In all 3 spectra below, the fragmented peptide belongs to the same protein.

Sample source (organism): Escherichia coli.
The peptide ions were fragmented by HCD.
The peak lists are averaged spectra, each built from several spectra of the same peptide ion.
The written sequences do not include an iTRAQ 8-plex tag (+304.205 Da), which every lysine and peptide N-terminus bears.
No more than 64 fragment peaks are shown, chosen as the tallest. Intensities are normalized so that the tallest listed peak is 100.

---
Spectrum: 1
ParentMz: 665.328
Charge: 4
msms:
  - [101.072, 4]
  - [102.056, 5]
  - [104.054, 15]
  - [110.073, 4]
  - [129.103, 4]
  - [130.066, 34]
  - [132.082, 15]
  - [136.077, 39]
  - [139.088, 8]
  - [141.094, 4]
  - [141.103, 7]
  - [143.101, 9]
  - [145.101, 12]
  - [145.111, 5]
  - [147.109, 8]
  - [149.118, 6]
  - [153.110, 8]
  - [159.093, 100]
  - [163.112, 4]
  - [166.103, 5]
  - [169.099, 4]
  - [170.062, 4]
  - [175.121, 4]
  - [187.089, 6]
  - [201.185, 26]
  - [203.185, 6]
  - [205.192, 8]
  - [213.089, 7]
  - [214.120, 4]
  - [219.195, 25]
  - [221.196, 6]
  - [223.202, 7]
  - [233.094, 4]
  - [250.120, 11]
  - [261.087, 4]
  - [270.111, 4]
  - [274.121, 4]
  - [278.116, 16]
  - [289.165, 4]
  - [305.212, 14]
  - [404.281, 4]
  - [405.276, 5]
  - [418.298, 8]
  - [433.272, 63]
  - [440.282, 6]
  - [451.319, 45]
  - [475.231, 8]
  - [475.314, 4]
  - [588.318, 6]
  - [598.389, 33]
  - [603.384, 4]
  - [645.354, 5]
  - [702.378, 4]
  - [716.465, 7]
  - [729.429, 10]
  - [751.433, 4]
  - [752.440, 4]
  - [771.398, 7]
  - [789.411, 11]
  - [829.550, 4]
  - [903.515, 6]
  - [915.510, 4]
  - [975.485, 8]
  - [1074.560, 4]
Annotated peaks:
101.072 → imm Q
104.054 → imm M
136.077 → imm Y
159.093 → imm W
213.089 → int(PD)
214.120 → int(VN)
250.120 → int(NY-CO)
270.111 → int(PDG)
274.121 → int(SW)
278.116 → int(NY)
305.212 → tag ion
405.276 → a1
433.272 → b1
451.319 → y1
598.389 → y2
645.354 → b3
702.378 → b4
729.429 → y3
771.398 → b5-H2O
789.411 → b5
915.510 → y4
975.485 → b6
1074.560 → b7
First choice: QPDGSWVNYNYDWMFK
Posterior probability: 99%

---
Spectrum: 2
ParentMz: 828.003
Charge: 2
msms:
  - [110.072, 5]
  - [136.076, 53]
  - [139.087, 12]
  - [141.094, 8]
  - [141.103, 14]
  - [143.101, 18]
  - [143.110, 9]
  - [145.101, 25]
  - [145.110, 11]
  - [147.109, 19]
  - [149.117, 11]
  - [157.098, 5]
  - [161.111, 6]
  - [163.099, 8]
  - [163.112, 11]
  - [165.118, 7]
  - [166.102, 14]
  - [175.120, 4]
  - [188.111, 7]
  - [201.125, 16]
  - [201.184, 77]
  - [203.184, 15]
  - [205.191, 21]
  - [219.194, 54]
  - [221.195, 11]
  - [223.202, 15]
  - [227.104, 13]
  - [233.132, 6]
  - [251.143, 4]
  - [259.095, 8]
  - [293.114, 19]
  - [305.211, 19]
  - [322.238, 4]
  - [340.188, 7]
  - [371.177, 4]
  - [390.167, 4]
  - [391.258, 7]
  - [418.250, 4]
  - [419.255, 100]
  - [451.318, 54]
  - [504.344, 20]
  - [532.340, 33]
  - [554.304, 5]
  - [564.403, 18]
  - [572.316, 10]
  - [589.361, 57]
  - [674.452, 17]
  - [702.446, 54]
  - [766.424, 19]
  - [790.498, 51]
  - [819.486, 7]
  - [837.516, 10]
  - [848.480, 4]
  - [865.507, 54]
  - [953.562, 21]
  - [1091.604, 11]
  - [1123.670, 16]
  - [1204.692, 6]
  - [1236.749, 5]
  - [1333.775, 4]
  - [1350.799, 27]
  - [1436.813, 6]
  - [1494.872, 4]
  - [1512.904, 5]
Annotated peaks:
136.076 → imm Y
227.104 → int(PE)
305.211 → tag ion
340.188 → int(PEI)
390.167 → int(YPE)
391.258 → a1
419.255 → b1
451.318 → y1
504.344 → a2
532.340 → b2
564.403 → y2
589.361 → b3
674.452 → a4
702.446 → b4
790.498 → y4
819.486 → precursor-NH3²⁺
837.516 → a5
848.480 → b5-NH3
865.507 → b5
953.562 → y5
1091.604 → b7
1123.670 → y7
1204.692 → b8
1236.749 → y8
First choice: NIGIYPEIK
Posterior probability: 99%

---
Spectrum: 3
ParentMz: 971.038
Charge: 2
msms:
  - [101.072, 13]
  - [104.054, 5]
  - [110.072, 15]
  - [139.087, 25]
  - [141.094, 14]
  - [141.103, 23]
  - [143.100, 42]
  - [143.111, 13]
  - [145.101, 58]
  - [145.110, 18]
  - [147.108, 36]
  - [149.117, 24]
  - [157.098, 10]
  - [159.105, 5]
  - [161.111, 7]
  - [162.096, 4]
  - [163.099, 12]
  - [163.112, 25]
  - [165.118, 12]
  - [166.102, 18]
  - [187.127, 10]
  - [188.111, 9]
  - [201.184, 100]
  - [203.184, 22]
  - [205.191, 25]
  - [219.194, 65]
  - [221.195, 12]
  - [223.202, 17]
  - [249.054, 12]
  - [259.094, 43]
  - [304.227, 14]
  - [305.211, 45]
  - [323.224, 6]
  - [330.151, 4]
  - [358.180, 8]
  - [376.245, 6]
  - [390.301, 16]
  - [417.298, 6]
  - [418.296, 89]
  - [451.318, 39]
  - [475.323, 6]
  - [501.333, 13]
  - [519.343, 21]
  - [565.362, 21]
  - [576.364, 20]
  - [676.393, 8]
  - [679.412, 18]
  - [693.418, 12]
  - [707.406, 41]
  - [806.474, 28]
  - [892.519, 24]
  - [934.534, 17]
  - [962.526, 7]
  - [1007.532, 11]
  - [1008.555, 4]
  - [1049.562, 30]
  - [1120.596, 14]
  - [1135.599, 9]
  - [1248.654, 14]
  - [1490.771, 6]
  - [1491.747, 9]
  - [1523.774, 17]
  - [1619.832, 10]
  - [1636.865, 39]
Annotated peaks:
101.072 → imm Q
104.054 → imm M
305.211 → tag ion
390.301 → a1
418.296 → b1
451.318 → y1
501.333 → b2-H2O
519.343 → b2
565.362 → y2
576.364 → b3
676.393 → y3-NH3
679.412 → a4
693.418 → y3
707.406 → b4
806.474 → b5
892.519 → y5
934.534 → b6
962.526 → precursor-NH3²⁺
1007.532 → y6
1049.562 → b7
1120.596 → b8
1135.599 → y7
1248.654 → b9
1523.774 → y11
First choice: LTGMVQDAQQNK
Posterior probability: 99%

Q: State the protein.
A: Glycerophosphodiester phosphodiesterase, periplasmic (glpQ, P09394).

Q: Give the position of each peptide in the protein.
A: NIGIYPEIK (165-173), QPDGSWVNYNYDWMFK (248-263), LTGMVQDAQQNK (296-307).

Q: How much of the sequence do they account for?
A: 37 of 358 amino acid residues (10%).